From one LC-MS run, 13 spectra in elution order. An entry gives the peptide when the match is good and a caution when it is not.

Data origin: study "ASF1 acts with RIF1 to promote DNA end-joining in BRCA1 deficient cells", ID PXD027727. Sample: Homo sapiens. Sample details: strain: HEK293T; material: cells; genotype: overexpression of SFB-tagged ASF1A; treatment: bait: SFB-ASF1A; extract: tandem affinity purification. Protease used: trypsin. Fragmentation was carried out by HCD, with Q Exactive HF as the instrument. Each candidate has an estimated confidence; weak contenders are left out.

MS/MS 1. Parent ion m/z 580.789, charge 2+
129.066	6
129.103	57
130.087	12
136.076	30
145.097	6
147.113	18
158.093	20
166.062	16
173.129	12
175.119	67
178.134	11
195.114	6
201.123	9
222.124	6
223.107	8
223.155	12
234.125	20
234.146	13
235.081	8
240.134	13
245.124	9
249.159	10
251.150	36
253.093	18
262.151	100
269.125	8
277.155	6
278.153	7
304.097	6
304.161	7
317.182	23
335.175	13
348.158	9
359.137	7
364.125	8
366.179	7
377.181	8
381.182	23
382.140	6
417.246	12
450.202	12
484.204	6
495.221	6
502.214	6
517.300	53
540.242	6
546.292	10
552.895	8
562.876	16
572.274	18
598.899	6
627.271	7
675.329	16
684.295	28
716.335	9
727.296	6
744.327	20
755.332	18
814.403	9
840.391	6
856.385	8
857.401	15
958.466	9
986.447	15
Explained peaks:
175.119  y(1)
304.161  y(2)
417.246  y(3)
546.292  y(4)
675.329  y(5)
744.327  b(6)
857.401  b(7)
986.447  b(8)
158.093  y(1)-NH3
814.403  y(6)-NH3
727.296  b(6)-NH3
840.391  b(7)-NH3
716.335  a(6)
572.274  p-NH3++
Proposed peptide: NSQREEIER (confidence 0.99)
Modifications: none | Share of listed intensity explained: 23% | Bonds covered: 5 of 8

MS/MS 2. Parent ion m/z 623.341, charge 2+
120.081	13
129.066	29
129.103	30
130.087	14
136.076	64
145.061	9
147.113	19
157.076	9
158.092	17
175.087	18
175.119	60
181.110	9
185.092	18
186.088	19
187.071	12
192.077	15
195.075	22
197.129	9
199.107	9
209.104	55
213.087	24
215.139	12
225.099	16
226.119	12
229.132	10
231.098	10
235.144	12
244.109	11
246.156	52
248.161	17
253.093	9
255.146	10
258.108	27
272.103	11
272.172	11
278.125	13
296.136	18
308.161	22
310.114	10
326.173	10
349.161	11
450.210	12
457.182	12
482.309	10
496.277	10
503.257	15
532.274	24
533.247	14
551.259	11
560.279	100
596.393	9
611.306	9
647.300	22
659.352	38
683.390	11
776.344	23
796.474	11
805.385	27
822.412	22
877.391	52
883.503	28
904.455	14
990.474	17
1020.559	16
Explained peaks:
175.119  y(1)
272.172  y(2)
482.309  y(4)
683.390  y(6)
796.474  y(7)
883.503  y(8)
1020.559  y(9)
226.119  b(2)
450.210  b(4)
158.092  y(1)-NH3
255.146  y(2)-NH3
Proposed peptide: PQHSLSNPLPR (confidence 0.99)
Modifications: none | Share of listed intensity explained: 15% | Bonds covered: 7 of 10

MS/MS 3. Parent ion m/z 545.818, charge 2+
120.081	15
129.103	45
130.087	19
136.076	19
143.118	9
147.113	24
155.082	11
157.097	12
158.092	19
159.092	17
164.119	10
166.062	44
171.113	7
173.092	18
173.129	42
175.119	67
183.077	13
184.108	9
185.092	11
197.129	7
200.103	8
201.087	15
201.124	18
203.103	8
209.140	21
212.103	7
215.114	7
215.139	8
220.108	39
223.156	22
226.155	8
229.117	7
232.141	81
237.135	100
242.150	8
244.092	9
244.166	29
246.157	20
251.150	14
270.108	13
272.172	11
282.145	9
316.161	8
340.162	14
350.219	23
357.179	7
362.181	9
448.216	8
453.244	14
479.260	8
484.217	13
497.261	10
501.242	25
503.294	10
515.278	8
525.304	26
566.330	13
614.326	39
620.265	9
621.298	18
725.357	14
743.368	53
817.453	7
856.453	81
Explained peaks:
147.113  y(1)
244.166  y(2)
525.304  y(5)
212.103  b(2)
340.162  b(4)
453.244  b(5)
566.330  b(6)
129.103  y(1)-H2O
130.087  y(1)-NH3
226.155  y(2)-H2O
184.108  a(2)
Proposed peptide: QT[-18.0106]GAILPPSPK (confidence 0.15); QTGAILPPS[-18.0106]PK (confidence 0.10)

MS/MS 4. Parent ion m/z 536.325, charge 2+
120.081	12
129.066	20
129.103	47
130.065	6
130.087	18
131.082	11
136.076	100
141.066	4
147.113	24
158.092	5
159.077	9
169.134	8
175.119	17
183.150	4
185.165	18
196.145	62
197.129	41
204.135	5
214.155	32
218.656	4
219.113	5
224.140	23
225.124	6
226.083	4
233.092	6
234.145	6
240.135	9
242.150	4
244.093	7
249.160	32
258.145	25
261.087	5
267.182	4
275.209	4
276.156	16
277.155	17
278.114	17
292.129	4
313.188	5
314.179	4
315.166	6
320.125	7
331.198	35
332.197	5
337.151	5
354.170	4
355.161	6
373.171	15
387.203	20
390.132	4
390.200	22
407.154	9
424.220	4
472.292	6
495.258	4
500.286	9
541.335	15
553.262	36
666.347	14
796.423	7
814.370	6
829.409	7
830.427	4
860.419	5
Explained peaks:
147.113  y(1)
275.209  y(2)
472.292  y(8)++
242.150  b(2)
129.103  y(1)-H2O
130.087  y(1)-NH3
224.140  b(2)-H2O
225.124  b(2)-NH3
354.170  b(3)-NH3
424.220  b(4)-H2O
666.347  b(6)-H2O
214.155  a(2)
Proposed peptide: QLEALELKK (confidence 0.70)

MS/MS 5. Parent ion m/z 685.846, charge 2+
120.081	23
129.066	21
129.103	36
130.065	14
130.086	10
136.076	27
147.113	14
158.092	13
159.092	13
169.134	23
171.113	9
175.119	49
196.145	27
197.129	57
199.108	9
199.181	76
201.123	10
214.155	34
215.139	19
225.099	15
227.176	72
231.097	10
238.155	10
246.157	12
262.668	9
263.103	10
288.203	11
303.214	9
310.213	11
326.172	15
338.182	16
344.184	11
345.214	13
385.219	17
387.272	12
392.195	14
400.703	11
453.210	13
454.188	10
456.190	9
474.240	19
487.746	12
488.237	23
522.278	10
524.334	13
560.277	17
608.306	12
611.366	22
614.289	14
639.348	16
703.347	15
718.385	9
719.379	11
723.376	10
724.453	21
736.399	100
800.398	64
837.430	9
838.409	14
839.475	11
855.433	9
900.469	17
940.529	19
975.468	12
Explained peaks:
900.469  y(7)
855.433  b(7)
263.103  y(2)-NH3
338.182  b(3)-H2O
453.210  b(4)-H2O
454.188  b(4)-NH3
723.376  b(6)-NH3
837.430  b(7)-H2O
838.409  b(7)-NH3
975.468  b(8)-NH3
487.746  b(8)-H2O++
488.237  b(8)-NH3++
214.155  a(2)
120.081  imm(F)
Proposed peptide: QINDIRN[+0.9840]HVNF (confidence 0.55)

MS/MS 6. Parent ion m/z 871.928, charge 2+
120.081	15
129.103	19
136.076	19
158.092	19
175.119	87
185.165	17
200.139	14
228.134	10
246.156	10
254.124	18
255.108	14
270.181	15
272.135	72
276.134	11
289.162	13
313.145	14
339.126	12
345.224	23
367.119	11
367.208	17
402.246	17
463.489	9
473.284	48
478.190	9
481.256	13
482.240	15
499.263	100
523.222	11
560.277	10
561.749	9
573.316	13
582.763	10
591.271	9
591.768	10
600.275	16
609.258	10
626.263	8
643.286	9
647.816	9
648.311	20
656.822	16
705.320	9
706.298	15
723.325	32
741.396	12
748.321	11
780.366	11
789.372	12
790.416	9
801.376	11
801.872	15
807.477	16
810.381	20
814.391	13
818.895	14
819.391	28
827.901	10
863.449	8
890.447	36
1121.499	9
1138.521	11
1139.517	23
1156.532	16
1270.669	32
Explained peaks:
175.119  y(1)
289.162  y(2)
402.246  y(3)
228.134  b(2)
367.119  b(3)
158.092  y(1)-NH3
272.135  y(2)-NH3
499.263  y(4)-NH3
748.321  b(6)-NH3
200.139  a(2)
339.126  a(3)
136.076  imm(Y)
Proposed peptide: NLDIERPTYTNLNR and an aluminium ion in place of three protons (+23.958 Da), position not fixed by the fragments (confidence 0.40)

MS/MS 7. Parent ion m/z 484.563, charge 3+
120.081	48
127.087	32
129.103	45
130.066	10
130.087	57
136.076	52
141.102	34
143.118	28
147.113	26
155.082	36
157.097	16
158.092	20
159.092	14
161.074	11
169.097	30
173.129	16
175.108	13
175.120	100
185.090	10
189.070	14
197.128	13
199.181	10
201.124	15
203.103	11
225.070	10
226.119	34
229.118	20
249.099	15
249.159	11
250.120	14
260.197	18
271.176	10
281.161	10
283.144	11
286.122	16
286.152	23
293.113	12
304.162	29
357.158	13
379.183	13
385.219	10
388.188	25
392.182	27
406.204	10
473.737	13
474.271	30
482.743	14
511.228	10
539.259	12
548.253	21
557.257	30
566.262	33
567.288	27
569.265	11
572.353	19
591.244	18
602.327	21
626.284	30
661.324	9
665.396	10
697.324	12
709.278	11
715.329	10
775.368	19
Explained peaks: nothing assigned
Proposed peptide: none found

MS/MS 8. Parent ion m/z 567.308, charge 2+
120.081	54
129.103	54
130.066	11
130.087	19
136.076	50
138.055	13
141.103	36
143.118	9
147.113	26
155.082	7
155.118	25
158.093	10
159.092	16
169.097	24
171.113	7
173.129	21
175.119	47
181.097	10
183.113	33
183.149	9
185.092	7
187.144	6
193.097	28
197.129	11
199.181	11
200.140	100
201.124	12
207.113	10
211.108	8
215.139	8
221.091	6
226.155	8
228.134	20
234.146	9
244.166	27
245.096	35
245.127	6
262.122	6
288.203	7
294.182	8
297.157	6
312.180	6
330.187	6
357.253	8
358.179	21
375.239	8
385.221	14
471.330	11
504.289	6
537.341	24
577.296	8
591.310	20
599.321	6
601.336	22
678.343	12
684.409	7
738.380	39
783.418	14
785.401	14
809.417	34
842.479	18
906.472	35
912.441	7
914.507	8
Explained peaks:
147.113  y(1)
244.166  y(2)
357.253  y(3)
504.289  y(4)
601.336  y(5)
906.472  y(8)
228.134  b(2)
129.103  y(1)-H2O
130.087  y(1)-NH3
226.155  y(2)-H2O
537.341  y(5)-CH4SO
684.409  y(6)-CH4SO
842.479  y(8)-CH4SO
211.108  b(2)-NH3
297.157  b(3)-H2O
200.140  a(2)
358.179  int PM[+15.9949]L
120.081  imm(F)
Proposed peptide: NISAFPM[+15.9949]LPK (confidence 0.70)

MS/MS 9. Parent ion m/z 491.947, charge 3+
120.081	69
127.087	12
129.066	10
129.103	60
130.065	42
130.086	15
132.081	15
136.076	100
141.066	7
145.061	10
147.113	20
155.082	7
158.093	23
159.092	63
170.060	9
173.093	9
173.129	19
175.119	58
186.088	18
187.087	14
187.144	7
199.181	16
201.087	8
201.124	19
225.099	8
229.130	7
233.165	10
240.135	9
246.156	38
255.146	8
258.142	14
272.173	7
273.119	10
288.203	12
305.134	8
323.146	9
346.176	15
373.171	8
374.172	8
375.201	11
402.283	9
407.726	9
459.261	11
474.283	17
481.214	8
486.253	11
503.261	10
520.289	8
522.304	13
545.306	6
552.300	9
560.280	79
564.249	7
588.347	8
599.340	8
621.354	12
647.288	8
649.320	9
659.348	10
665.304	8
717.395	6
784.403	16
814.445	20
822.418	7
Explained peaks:
147.113  y(1)
552.300  y(4)
649.320  y(5)
560.280  y(9)++
599.340  b(5)
129.103  y(1)-H2O
130.086  y(1)-NH3
258.142  y(2)-H2O
199.181  a(2)
373.171  int KED
374.172  int LN[-17.0265]Y
486.253  int LKED
136.076  imm(Y)
Proposed peptide: ILKEDILN[-17.0265]YLEK (confidence 0.40)

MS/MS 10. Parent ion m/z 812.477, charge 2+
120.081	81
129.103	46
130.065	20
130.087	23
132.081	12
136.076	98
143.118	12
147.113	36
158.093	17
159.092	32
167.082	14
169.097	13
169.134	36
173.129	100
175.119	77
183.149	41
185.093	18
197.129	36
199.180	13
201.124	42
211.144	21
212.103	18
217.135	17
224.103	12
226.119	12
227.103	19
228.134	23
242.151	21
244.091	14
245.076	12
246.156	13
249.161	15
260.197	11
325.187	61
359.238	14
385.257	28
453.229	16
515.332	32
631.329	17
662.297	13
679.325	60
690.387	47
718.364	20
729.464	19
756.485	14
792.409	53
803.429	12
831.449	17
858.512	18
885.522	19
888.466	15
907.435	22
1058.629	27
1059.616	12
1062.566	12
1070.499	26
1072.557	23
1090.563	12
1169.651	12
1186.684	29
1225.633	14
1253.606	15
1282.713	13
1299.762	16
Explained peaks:
175.119  y(1)
246.156  y(2)
359.238  y(3)
515.332  y(5)
729.464  y(7)
858.512  y(8)
1058.629  y(10)
1186.684  y(11)
1299.762  y(12)
197.129  b(2)
325.187  b(3)
158.093  y(1)-NH3
1169.651  y(11)-NH3
169.134  a(2)
Proposed peptide: PVQIQSLETLGVLAR (confidence 0.99)
Modifications: none | Share of listed intensity explained: 24% | Bonds covered: 10 of 14

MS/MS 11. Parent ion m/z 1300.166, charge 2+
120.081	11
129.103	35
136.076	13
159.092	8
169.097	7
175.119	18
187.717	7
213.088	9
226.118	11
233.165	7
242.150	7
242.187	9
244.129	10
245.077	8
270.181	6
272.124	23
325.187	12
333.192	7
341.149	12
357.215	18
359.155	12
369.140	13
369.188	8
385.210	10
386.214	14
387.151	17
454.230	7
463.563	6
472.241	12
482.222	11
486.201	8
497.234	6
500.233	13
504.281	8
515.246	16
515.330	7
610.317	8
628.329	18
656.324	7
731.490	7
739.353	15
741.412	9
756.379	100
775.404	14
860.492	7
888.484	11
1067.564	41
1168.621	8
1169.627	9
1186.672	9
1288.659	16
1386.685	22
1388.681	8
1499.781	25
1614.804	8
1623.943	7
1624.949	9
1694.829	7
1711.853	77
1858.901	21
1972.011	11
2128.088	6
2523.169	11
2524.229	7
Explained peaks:
175.119  y(1)
386.214  y(3)
756.379  y(6)
1067.564  y(9)
1168.621  y(10)
1386.685  y(12)
1499.781  y(13)
1614.804  y(14)
1711.853  y(15)
1858.901  y(16)
1972.011  y(17)
2128.088  y(19)
242.187  b(2)
357.215  b(3)
472.241  b(4)
628.329  b(6)
741.412  b(7)
888.484  b(8)
369.188  y(3)-NH3
739.353  y(6)-NH3
1694.829  y(15)-NH3
454.230  b(4)-H2O
610.317  b(6)-H2O
860.492  a(8)
213.088  int PD
244.129  int KD
270.181  int GVL
272.124  int N[+0.9840]GV
359.155  int KDN[+0.9840]
385.210  int N[+0.9840]GVL
387.151  int DN[+0.9840]GV
120.081  imm(F)
159.092  imm(W)
1169.627  y(10) 13C
Proposed peptide: IKDN[+0.9840]GVLFPDISMTPTIPWSPNR (confidence 0.98)
Modifications: deamidation on N4 | Share of listed intensity explained: 66% | Bonds covered: 14 of 22

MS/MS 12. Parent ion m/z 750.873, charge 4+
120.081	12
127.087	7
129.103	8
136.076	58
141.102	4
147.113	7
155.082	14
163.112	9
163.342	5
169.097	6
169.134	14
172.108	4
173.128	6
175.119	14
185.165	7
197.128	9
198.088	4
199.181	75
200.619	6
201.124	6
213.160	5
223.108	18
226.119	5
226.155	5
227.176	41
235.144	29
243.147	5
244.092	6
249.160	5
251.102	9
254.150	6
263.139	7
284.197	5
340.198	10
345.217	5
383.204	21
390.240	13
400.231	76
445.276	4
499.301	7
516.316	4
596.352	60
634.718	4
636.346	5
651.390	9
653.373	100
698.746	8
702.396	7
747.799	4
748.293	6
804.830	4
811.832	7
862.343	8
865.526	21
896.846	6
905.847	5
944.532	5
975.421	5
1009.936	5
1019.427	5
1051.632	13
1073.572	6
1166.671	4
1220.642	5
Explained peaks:
175.119  y(1)
400.231  y(4)
200.619  y(4)++
499.301  y(5)
596.352  y(6)
653.373  y(7)
865.526  y(9)
1051.632  y(11)
227.176  b(2)
390.240  b(3)
383.204  y(4)-NH3
636.346  y(7)-NH3
199.181  a(2)
127.087  int GP-CO
141.102  int PA-CO
155.082  int GP
169.097  int PA
169.134  int PV-CO
185.165  int VL-CO
197.128  int PV
213.160  int VL
226.119  int PAG
235.144  int YV-CO
244.092  int DQ
254.150  int VGP
263.139  int YV
136.076  imm(Y)
Proposed peptide: IIYVGSAESEEYDQVLDSVLVGPVPAGR, carrying a calcium ion in place of two protons (+37.947 Da) at an undetermined site (confidence 0.40)

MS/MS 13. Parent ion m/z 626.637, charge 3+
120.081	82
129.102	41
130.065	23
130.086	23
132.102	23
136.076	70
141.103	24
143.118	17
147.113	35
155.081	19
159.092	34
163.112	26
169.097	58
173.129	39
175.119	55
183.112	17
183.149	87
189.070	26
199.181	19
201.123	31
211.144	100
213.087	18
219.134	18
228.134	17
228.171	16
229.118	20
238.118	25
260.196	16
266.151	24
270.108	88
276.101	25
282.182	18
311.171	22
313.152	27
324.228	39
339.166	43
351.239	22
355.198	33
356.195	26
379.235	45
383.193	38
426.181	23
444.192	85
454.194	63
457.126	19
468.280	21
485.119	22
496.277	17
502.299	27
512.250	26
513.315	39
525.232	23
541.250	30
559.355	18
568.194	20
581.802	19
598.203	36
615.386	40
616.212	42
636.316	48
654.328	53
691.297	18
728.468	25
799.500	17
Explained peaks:
132.102  y(1)
219.134  y(2)
616.212  y(7)
189.070  b(2)
276.101  b(3)
444.192  b(5)
541.250  b(6)
654.328  b(7)
201.123  y(2)-H2O
598.203  y(7)-H2O
426.181  b(5)-H2O
636.316  b(7)-H2O
228.134  int LGG
266.151  int PAP
270.108  int PGD
282.182  int APL
313.152  int GSPA
324.228  int PLL
379.235  int PAPL
383.193  int LPGD
496.277  int PGDLL
Proposed peptide: MGSPAPLLPGDLLGGGSDSI + an aluminium ion in place of three protons (+23.958 Da) (site open) (confidence 0.40)